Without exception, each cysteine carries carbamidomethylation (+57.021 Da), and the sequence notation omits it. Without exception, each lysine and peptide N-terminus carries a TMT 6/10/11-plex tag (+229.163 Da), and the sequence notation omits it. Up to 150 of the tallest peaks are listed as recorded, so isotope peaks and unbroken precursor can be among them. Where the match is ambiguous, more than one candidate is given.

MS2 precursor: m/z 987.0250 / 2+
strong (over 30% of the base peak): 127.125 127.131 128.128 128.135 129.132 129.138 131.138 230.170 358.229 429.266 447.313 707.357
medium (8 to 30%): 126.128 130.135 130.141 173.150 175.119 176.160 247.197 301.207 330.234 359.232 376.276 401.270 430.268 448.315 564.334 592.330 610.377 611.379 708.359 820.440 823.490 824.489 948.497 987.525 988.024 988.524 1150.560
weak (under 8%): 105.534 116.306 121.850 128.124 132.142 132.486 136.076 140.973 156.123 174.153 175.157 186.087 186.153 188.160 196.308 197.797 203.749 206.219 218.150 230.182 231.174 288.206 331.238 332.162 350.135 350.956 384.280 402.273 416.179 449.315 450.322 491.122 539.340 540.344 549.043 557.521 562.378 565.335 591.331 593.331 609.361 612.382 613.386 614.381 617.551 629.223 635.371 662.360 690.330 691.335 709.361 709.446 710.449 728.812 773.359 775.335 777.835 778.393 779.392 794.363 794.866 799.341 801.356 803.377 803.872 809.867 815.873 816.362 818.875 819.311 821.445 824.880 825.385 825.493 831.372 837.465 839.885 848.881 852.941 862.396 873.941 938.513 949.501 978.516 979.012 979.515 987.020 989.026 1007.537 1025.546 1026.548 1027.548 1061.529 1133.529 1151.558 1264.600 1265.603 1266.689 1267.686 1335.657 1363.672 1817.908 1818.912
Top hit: QAYDLQSDNVYKA (near certain)
Modifications: only the fixed ones; Formula: C82[13C]8H139N19[15N]2O28; Calculated mass: 1972.0308 Da; Precursor mass error: +2.4 ppm; Intensity explained: 83%; Protein: Nebulin (Neb, A0A571BF58); Position in protein: 2640-2652; Organism: Mus musculus; Cleavage: one end was not made by the enzyme; Residues whose order the peaks leave open: K12-A13
Ion assignments: 126.128: reporter ion, 127.125: reporter ion, 127.131: reporter ion, 128.124: reporter ion, 128.128: reporter ion, 128.135: reporter ion, 129.132: reporter ion, 129.138: reporter ion, 130.135: reporter ion, 130.141: reporter ion, 131.138: reporter ion, 132.142: reporter ion M+1, 136.076: imm. Y, 230.170: whole tag, 231.174: whole tag M+1, 330.234: a1+, 331.238: a1+ M+1, 350.135: int AYD, 358.229: b1+, 359.232: b1+ M+1, 401.270: a2+, 402.273: a2+ M+1, 416.179: int SDNV, 429.266: b2+, 430.268: b2+ M+1, 447.313: y2+, 448.315: y2+ M+1, 449.315: y2+ M+2, 564.334: a3+, 565.335: a3+ M+1, 592.330: b3+, 593.331: b3+ M+1, 610.377: y3+, 611.379: y3+ M+1, 612.382: y3+ M+2, 690.330: b4-NH3+, 691.335: b4-NH3+ M+1, 707.357: b4+, 708.359: b4+ M+1, 709.361: b4+ M+2, 709.446: y4+, 710.449: y4+ M+1, 820.440: b5+, 821.445: b5+ M+1, 823.490: y5+, 824.489: y5+ M+1, 825.493: y5+ M+2, 938.513: y6+, 948.497: b6+, 949.501: b6+ M+1, 978.516: parent-NH3++, 987.020: parent++, 987.525: parent++ M+1, 988.024: parent++ M+2, 988.524: parent++ M+3, 1007.537: y7-H2O+, 1025.546: y7+, 1026.548: y7+ M+1, 1027.548: y7+ M+2, 1133.529: b8-NH3+, 1150.560: b8+, 1151.558: b8+ M+1, 1264.600: b9+, 1265.603: b9+ M+1, 1266.689: y9+, 1267.686: y9+ M+1, 1363.672: b10+

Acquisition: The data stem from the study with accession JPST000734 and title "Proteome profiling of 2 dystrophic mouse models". Biological source: Mus musculus. Sample conditions: strain: C57BL/6 background; material: tibialis anterior muscle; health: mixed: healthy and Duchenne muscular dystrophy models; time: 16 weeks of age; multiplexed genotypes: wild type, mdx, mdx52 (3 mice each); fraction: IEF fraction 30. Cleavage enzyme: trypsin. The spectra come from Q Exactive, and fragmentation was by HCD.